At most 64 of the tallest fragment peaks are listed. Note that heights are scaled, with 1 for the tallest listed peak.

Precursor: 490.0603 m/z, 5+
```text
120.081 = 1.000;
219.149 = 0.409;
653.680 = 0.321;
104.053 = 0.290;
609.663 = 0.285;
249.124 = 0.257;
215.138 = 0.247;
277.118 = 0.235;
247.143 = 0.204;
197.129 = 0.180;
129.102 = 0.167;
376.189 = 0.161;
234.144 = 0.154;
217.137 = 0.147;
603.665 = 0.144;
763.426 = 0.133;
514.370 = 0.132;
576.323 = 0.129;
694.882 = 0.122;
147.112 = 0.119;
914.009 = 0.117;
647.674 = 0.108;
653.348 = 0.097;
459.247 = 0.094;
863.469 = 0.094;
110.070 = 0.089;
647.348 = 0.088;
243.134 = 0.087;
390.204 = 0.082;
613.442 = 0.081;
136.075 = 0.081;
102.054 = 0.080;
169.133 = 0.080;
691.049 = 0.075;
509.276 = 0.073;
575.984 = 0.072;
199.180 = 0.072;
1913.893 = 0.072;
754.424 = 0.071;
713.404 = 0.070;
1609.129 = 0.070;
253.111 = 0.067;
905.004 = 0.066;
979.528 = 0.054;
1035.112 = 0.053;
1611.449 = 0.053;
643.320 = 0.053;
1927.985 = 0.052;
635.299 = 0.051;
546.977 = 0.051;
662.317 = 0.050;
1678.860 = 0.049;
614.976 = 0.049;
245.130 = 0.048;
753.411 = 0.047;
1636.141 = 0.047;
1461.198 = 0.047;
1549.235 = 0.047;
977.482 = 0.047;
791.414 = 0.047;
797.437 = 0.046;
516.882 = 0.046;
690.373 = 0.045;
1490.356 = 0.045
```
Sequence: VFELMTSLHTKLEGFHTQISK (prob. 99%)
Modifications: none; Elemental formula: C111H176N28O32S; Monoisotopic mass: 2445.2726 Da; Share of listed intensity explained: 65%; Bond coverage: 12 of 20; Protein: Proteasome activator complex subunit 1 (PSME1, Q06323); Position in protein: 156-176; Species: Homo sapiens; Measured neutral mass: 2445.265 Da; Order not fixed by the main ion series: V1-F2, T10-E13, G14-F15, H16-I19
Fragment ions: y1 (147.11); y2 (234.14); y6 (713.40); y8^2 (459.25); y12^2 (694.88); y13^3 (509.28); y14^3 (546.98); y15^2 (863.47); y15^3 (575.98); y16^2 (914.01); y16^3 (609.66); y17^2 (979.53); y17^3 (653.35); y18^3 (691.05); b2 (247.14); b3 (376.19); y1-H2O (129.10); y16-H2O^2 (905.00); b17-H2O^2 (977.48); a2 (219.15); internal-EL-CO (215.14); internal-EL (243.13); internal-FE-CO (249.12); internal-FE (277.12); internal-FEL (390.20); Imm-E (102.05); Imm-M (104.05); Imm-H (110.07); Imm-F (120.08); y15^3 iso1 (576.32)

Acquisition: The sample derives from Homo sapiens. Cleaved with trypsin. Fragmentation technique: HCD.